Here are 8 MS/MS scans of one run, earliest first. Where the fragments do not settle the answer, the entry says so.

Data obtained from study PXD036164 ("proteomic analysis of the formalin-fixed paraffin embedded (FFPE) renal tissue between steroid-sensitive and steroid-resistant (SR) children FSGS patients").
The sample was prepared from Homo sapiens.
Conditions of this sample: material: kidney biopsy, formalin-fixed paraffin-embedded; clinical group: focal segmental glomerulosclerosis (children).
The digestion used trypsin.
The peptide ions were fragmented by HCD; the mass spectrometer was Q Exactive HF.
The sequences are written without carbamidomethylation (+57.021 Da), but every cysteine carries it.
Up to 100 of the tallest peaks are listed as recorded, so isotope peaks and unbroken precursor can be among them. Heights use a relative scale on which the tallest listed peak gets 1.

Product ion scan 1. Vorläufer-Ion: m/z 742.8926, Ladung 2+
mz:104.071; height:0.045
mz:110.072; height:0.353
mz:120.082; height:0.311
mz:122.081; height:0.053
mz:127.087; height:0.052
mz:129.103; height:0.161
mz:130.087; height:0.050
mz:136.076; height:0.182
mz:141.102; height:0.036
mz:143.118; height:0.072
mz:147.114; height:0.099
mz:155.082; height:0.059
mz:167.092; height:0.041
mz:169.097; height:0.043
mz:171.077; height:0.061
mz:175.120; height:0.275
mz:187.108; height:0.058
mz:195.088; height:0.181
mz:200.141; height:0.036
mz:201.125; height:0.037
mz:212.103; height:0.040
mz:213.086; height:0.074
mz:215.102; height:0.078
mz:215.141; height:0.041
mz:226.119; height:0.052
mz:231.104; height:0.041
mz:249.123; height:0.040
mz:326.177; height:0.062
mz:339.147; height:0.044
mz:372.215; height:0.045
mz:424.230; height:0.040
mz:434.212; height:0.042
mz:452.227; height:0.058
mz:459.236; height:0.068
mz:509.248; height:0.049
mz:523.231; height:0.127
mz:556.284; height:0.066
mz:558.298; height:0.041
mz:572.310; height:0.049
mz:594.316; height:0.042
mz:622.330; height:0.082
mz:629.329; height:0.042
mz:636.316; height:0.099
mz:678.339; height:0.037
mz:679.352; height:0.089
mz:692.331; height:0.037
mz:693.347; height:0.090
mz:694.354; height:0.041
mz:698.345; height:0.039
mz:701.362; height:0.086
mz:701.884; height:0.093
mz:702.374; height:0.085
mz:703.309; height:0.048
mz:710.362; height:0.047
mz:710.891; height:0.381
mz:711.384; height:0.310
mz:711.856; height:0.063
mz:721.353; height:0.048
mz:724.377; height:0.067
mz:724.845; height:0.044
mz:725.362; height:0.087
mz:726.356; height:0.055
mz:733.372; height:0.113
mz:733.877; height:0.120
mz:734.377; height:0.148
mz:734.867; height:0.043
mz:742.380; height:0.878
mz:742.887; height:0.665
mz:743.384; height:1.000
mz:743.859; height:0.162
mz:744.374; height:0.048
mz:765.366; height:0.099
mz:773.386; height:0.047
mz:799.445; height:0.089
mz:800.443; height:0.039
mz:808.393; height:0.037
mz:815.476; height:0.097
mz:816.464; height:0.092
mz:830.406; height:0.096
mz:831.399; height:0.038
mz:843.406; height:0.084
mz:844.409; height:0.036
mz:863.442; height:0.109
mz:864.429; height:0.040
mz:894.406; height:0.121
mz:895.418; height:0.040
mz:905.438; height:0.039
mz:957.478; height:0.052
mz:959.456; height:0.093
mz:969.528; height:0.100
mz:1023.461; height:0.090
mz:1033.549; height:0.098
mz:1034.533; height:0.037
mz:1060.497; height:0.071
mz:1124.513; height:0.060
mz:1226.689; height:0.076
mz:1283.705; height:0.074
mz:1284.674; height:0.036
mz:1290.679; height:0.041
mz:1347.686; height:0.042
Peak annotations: 175.120 is y1 +R, 693.347 is y7, 863.442 is y9 +GL, 1033.549 is y11 +GL, 1290.679 is y14 +GSL, 1347.686 is y15 +G, 195.088 is b2 +HG, 339.147 is b4 +GS, 452.227 is b5 +L, 509.248 is b6 +G, 622.330 is b7 +L, 679.352 is b8 +G, 558.298 is y6-CH4SO, 799.445 is y9-CH4SO, 1226.689 is y14-CH4SO, 1283.705 is y15-CH4SO, 434.212 is b5-H2O, 167.092 is a2, 424.230 is a5, 710.891 is precursor-CH4SO^2, 733.877 is precursor-H2O^2, 734.377 is precursor-NH3^2, 742.887 is precursor^2, 110.072 is imm H, 694.354 is y7+i, 743.384 is precursor^2+i, 800.443 is y9-CH4SO+i
Candidate peptides:
* HGGSLGLGLAAM[Oxidation]GTAR 0.99
Formula: C61H105N21O20S
Calculated mass: 1483.7565 Da
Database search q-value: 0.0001
Source protein: 26S proteasome non-ATPase regulatory subunit 1 (PSMD1, Q99460)
Location: 475-490
Residues whose order the peaks leave open: G3-S4, A10-A15

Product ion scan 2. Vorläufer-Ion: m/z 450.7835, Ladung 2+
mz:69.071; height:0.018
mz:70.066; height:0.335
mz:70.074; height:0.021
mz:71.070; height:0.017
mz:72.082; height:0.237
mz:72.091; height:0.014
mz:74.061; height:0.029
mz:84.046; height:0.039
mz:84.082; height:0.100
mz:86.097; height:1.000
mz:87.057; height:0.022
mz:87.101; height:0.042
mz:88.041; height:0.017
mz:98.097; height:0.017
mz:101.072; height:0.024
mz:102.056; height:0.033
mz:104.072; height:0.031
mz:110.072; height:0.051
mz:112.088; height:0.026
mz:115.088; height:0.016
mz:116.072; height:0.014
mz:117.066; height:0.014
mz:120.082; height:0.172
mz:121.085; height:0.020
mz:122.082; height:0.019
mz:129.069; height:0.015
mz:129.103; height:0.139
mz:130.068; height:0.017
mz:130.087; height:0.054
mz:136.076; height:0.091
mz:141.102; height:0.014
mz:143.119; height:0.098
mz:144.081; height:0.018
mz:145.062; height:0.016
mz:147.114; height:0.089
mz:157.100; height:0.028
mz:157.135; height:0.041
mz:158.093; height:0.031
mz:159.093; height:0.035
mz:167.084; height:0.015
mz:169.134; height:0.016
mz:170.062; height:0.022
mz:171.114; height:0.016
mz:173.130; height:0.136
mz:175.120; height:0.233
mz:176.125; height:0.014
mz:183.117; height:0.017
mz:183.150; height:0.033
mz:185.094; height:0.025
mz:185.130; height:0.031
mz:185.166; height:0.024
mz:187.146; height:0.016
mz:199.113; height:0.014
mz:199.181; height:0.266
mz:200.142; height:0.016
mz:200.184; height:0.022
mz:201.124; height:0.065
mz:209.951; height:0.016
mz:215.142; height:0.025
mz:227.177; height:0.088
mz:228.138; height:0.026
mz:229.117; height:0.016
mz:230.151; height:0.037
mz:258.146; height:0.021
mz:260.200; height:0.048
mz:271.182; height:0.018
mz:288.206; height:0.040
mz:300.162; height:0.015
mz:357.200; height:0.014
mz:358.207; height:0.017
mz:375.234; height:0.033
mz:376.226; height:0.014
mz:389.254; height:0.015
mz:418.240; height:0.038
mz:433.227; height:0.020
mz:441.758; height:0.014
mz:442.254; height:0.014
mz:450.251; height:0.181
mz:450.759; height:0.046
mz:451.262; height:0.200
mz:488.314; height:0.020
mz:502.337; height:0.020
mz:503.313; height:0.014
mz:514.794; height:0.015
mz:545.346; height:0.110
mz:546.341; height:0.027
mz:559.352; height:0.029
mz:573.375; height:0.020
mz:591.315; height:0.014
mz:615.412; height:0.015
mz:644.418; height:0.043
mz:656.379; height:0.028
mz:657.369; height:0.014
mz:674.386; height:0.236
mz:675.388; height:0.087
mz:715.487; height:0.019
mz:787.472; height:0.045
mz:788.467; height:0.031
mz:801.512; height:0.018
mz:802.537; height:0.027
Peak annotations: 147.114 is y1 +K, 260.200 is y2 +L, 545.346 is y4 +ER, 674.386 is y5 +E, 787.472 is y6 +L, 227.177 is b2 +LL, 129.103 is y1-H2O, 130.087 is y1-NH3, 656.379 is y5-H2O, 199.181 is a2, 84.046 is imm E-H2O, 84.082 is imm K-NH3, 86.097 is imm L/I, 102.056 is imm E, 112.088 is imm R-NH3, 87.101 is imm L/I+i, 200.184 is a2+i, 675.388 is y5+i
Candidate peptides:
* LLEERLK 0.50
* LLEGLSLR 0.20

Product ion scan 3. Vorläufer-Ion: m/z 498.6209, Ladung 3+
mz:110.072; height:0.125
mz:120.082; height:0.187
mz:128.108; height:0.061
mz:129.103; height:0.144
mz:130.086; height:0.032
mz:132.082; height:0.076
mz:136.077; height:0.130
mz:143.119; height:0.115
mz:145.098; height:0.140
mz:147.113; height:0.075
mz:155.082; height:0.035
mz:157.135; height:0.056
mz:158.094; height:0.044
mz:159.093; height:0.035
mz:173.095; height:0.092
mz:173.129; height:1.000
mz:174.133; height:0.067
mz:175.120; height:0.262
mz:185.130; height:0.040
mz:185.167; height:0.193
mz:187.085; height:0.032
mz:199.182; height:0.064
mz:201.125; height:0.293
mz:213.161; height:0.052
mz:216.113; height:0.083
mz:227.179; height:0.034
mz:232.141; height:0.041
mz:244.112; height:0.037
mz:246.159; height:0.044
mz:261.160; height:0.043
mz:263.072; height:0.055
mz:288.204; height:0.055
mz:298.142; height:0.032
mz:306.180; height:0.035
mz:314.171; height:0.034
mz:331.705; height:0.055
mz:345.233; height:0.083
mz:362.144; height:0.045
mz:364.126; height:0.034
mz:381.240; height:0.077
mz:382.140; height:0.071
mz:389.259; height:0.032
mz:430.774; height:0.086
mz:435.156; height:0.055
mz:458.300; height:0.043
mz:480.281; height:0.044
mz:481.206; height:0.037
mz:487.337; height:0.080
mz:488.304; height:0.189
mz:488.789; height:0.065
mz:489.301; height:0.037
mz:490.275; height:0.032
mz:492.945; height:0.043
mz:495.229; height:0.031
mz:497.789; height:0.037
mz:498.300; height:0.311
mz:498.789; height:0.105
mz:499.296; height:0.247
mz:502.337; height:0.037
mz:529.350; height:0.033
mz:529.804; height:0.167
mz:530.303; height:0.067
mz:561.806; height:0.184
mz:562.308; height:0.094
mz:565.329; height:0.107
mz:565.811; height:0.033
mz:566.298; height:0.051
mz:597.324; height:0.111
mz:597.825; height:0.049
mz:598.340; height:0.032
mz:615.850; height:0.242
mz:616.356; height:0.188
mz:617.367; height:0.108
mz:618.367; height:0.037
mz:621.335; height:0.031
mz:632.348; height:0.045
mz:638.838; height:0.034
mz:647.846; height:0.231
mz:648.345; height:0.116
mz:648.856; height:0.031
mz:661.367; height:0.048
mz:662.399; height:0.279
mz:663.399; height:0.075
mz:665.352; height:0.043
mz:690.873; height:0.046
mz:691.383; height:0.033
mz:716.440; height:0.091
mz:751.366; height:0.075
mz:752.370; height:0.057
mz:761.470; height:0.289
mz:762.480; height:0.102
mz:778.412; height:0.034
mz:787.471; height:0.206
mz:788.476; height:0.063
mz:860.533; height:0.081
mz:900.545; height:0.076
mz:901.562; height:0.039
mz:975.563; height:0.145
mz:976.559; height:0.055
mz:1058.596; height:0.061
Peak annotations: 175.120 is y1 +R, 288.204 is y2 +L, 716.440 is y6, 787.471 is y7 +A, 778.412 is b9, 158.094 is y1-NH3, 492.945 is precursor-NH3^3, 788.476 is y7+i
Candidate peptides:
* VSPATPGPALSDILR 0.60
* LARRYGDVFQIR 0.05

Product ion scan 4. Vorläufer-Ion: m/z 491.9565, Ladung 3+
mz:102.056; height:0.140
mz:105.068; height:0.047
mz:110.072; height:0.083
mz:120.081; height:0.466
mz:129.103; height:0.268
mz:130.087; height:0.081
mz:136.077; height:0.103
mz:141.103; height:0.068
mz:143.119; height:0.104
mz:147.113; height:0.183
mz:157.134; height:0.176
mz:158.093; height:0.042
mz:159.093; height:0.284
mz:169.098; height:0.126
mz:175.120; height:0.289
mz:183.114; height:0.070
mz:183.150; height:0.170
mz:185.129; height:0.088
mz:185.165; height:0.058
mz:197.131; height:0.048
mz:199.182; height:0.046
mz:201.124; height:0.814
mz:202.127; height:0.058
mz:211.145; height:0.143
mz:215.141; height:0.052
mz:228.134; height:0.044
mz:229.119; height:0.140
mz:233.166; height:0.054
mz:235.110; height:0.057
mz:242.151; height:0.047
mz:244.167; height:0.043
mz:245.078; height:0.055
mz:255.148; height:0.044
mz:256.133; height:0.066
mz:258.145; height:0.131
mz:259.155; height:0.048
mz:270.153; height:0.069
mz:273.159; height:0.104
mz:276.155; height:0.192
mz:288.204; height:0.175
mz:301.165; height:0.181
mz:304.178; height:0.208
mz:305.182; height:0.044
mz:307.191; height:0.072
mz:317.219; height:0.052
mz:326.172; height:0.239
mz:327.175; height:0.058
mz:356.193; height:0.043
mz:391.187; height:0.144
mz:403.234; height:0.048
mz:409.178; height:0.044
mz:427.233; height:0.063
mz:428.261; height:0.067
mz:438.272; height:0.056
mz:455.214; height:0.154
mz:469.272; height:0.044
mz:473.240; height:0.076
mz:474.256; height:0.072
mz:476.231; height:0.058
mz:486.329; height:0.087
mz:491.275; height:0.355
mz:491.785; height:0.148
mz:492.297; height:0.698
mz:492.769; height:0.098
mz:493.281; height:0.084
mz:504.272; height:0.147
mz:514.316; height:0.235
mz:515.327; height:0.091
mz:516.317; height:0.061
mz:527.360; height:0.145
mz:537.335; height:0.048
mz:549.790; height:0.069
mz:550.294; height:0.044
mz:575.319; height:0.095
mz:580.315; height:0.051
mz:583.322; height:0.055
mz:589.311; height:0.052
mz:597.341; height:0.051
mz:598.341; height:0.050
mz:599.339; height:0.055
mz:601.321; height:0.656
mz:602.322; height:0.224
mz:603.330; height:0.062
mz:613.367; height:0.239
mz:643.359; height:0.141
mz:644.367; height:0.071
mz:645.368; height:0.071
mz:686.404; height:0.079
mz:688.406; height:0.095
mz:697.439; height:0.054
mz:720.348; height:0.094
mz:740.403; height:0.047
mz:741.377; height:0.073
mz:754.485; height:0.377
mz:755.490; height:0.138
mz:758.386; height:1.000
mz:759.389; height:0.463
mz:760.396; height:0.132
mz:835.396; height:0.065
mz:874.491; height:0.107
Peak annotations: 175.120 is y1 +R, 288.204 is y2 +I, 504.272 is y4 +ES, 575.319 is y5 +A, 688.406 is y6 +L, 874.491 is y7 +W, 185.129 is b2 +AL, 158.093 is y1-NH3, 157.134 is a2, 102.056 is imm E, 159.093 is imm W
Candidate peptides:
* ALVSTKWLAESIR 0.90
Formula: C67H112N18O19
Calculated mass: 1472.8351 Da
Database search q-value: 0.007
Source protein: Thiosulfate sulfurtransferase (TST, Q16762)
Location: 9-21
Residues whose order the peaks leave open: A1-L2, V3-K6, E10-S11
Looks chimeric with: RFPLEDIPLDEK, charge 3, m/z 491.27; its peaks: 147.113 is y1, 276.155 is y2, 304.178 is b2, 391.187 is y3, 514.316 is b4, 601.321 is y5, 643.359 is b5, 758.386 is b6

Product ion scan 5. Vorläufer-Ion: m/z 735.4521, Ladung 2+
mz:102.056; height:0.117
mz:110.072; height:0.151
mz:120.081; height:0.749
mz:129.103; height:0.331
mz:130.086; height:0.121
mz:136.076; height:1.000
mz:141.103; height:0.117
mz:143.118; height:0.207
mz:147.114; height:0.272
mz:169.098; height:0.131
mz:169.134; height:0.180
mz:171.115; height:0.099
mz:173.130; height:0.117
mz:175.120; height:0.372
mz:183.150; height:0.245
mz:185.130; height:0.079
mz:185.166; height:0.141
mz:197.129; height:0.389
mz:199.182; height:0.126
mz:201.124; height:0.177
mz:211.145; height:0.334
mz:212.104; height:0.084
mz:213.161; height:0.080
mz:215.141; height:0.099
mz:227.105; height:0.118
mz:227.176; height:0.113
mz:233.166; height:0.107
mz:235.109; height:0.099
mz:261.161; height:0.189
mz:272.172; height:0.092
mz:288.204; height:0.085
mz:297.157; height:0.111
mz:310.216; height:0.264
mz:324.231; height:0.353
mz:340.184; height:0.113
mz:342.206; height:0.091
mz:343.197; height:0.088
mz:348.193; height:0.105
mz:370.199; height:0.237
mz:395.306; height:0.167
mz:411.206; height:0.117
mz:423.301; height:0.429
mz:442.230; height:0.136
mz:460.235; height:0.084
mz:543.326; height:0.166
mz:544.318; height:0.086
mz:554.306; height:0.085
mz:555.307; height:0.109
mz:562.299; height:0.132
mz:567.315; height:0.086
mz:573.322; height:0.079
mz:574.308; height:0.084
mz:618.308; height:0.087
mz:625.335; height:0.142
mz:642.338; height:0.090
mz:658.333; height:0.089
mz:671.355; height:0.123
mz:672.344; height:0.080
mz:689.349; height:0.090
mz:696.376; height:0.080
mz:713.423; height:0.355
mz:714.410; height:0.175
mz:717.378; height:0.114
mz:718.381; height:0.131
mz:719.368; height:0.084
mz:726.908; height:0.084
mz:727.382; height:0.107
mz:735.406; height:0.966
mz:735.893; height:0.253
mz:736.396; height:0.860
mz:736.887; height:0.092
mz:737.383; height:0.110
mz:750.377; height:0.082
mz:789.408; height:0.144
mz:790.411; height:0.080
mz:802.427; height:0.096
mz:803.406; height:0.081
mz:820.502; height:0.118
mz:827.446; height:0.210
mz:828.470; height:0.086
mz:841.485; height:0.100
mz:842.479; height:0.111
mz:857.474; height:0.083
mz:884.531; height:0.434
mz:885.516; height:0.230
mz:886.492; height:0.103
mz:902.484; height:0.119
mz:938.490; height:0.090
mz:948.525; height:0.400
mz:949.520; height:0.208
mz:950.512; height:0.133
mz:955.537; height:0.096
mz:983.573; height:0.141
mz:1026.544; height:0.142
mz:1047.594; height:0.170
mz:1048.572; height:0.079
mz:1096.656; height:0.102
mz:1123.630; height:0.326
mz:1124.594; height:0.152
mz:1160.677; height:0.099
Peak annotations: 147.114 is y1 +K, 948.525 is y8, 1047.594 is y9 +V, 1160.677 is y10 +I, 197.129 is b2 +VP, 310.216 is b3 +I, 423.301 is b4 +I, 129.103 is y1-H2O, 130.086 is y1-NH3, 884.531 is y8-CH4SO, 169.134 is a2, 395.306 is a4, 949.520 is y8+i
Candidate peptides:
* VPIIVPIM[Oxidation]M[Oxidation]LAIK 0.90
Formula: C69H124N14O16S2
Calculated mass: 1468.8761 Da
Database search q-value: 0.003
Residues whose order the peaks leave open: V1-P2, P6-I12

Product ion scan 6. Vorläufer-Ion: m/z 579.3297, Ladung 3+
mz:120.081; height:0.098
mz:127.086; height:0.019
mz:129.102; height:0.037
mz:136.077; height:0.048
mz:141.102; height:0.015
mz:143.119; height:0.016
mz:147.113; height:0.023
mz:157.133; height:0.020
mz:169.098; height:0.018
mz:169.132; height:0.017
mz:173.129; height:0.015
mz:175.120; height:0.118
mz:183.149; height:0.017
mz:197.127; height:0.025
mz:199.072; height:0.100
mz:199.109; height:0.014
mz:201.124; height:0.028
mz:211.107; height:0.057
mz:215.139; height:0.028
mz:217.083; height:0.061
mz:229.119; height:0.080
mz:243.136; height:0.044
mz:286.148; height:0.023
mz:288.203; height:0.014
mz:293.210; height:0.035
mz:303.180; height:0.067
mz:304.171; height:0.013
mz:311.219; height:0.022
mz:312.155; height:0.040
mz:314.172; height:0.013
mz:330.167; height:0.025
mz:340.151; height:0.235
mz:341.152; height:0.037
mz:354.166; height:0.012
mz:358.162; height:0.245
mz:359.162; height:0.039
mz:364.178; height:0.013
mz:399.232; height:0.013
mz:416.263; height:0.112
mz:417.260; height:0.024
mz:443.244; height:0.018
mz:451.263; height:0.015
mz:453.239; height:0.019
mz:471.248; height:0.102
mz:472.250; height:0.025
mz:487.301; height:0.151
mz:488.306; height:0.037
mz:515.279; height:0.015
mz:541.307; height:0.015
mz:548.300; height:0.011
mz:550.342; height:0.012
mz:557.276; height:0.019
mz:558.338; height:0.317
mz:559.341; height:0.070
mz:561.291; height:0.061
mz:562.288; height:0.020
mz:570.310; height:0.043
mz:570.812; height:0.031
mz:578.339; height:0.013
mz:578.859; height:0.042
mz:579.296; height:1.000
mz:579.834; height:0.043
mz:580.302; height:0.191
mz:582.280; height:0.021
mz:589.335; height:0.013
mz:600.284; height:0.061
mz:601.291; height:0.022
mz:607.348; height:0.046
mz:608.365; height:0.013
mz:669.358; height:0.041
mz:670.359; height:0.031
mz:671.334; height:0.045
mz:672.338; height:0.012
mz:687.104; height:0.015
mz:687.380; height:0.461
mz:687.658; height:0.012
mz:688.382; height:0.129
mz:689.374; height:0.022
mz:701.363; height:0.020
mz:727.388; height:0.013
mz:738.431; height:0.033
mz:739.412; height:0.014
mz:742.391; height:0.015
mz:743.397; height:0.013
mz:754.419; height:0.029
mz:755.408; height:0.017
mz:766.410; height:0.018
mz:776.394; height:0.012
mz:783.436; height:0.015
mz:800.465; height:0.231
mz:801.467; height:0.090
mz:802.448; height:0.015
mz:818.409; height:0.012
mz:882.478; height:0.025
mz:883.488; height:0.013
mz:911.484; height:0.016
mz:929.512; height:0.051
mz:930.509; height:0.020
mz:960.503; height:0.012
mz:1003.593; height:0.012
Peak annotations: 175.120 is y1 +R, 288.203 is y2 +L, 451.263 is y3 +Y, 550.342 is y4 +V, 607.348 is y5 +G, 754.419 is y6 +F, 882.478 is y8 +GA, 911.484 is b10, 157.133 is a2, 120.081 is imm F, 136.077 is imm Y, 883.488 is y8+i
Candidate peptides:
* LAPAYPAGLGAFGVYLR 0.90
Formula: C84H126N20O20
Calculated mass: 1734.9457 Da
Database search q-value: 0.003
Source protein: Exocyst complex component 3-like protein 2 (EXOC3L2, Q2M3D2)
Location: 334-350
Residues whose order the peaks leave open: L1-L9

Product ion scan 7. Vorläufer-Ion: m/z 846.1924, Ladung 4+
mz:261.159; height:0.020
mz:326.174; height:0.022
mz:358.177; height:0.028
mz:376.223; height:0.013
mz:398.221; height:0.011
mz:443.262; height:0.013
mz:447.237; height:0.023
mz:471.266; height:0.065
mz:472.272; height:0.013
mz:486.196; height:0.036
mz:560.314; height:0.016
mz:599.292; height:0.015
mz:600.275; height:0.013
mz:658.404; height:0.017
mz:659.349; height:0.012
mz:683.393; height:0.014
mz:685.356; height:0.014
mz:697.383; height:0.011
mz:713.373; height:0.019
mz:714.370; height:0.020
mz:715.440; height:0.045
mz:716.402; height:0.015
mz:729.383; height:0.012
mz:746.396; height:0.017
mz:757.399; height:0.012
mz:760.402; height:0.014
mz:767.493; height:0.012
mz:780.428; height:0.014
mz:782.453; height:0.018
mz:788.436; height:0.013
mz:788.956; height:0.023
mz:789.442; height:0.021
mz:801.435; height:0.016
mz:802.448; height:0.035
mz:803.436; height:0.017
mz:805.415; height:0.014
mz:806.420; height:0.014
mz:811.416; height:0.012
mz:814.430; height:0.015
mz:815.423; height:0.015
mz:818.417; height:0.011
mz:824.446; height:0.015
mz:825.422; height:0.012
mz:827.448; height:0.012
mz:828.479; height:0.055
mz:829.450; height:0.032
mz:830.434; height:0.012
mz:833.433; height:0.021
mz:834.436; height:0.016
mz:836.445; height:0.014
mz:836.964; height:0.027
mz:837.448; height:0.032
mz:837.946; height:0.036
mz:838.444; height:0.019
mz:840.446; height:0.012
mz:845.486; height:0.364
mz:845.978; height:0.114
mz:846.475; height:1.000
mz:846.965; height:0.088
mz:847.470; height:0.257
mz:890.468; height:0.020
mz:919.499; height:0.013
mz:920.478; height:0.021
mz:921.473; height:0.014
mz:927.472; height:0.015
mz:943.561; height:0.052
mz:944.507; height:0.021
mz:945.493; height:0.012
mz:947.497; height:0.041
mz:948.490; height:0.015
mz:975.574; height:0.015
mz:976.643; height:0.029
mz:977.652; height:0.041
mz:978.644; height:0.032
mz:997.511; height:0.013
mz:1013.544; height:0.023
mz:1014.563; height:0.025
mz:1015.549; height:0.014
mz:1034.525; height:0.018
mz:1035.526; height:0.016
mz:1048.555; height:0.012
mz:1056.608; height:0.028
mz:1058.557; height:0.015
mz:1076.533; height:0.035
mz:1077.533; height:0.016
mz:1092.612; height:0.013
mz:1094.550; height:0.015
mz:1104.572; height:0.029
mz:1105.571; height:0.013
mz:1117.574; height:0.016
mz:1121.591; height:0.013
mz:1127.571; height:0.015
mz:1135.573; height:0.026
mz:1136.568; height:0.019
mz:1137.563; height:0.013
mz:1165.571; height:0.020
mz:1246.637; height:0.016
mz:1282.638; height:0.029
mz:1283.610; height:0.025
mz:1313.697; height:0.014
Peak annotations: 261.159 is y2 +NK, 447.237 is y3 +W, 560.314 is y4 +L, 746.396 is y5 +W, 833.433 is y6 +S, 920.478 is y7 +S, 1034.525 is y8 +N, 1135.573 is y9 +T, 1282.638 is y10 +F, 729.383 is y5-NH3, 815.423 is y6-H2O, 1117.574 is y9-H2O, 825.422 is y15-H2O^2, 834.436 is y6+i, 1035.526 is y8+i, 1136.568 is y9+i, 1137.563 is y9+2i
Candidate peptides:
* VILNAATLTGAM[Oxidation]DVALGSGATGVFTNSSWLWNK 0.90
Formula: C151H237N39O47S
Calculated mass: 3380.7075 Da
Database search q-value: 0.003
Source protein: Cytosol aminopeptidase (LAP3, P28838)
Location: 385-417
Residues whose order the peaks leave open: V1-V23, N32-K33

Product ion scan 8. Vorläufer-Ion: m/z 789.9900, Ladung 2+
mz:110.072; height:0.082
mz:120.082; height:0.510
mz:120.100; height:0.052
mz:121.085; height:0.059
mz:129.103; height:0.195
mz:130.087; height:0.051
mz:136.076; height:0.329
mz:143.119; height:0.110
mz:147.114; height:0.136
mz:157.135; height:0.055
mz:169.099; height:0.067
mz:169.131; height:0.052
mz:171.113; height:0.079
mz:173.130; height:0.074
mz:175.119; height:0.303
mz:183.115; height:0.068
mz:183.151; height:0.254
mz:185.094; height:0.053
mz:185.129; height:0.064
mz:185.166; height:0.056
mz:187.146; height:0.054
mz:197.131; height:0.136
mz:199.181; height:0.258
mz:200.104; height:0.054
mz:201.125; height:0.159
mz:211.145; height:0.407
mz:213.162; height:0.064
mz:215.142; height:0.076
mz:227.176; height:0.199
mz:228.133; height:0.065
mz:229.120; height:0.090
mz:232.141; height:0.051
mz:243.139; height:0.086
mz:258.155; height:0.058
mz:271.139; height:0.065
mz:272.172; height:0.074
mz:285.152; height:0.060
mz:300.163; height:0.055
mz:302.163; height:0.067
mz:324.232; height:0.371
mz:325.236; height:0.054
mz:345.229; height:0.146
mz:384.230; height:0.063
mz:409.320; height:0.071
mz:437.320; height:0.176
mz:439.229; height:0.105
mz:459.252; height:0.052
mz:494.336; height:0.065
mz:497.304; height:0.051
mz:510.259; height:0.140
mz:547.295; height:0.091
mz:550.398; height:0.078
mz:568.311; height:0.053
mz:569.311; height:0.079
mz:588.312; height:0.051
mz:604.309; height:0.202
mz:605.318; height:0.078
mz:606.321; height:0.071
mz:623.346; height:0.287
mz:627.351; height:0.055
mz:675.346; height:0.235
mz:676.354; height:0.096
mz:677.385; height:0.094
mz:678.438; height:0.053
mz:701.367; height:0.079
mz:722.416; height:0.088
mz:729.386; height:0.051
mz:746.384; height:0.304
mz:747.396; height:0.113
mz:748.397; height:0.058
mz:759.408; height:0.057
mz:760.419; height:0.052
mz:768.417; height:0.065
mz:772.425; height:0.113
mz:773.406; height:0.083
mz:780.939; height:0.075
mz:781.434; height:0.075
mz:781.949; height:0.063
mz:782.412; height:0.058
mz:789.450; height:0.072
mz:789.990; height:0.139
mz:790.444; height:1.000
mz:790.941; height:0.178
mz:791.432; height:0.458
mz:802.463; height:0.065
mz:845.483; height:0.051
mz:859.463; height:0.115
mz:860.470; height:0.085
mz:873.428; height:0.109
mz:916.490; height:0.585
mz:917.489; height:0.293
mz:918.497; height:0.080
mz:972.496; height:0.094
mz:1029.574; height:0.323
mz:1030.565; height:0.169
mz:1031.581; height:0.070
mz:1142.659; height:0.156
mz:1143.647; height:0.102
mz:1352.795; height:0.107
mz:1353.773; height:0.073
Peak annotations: 175.119 is y1 +R, 232.141 is y2 +G, 345.229 is y3 +L, 604.309 is y6 +GSD, 675.346 is y7 +A, 746.384 is y8 +A, 859.463 is y9 +L, 916.490 is y10 +G, 1029.574 is y11 +L, 1142.659 is y12 +L, 1352.795 is y14 +PL, 227.176 is b2 +LL, 324.232 is b3 +P, 437.320 is b4 +L, 550.398 is b5 +L, 199.181 is a2, 409.320 is a4, 789.990 is precursor^2, 200.104 is int(AAG), 494.336 is int(PLLLG), 325.236 is b3+i, 605.318 is y6+i, 676.354 is y7+i, 860.470 is y9+i, 917.489 is y10+i, 918.497 is y10+2i
Candidate peptides:
* LLPLLLGLAAGSDLGR 0.99
Formula: C72H127N19O20
Calculated mass: 1577.9505 Da
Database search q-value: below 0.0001
Source protein: AP-5 complex subunit beta-1 (AP5B1, Q2VPB7)
Location: 120-135
Residues whose order the peaks leave open: G11-D13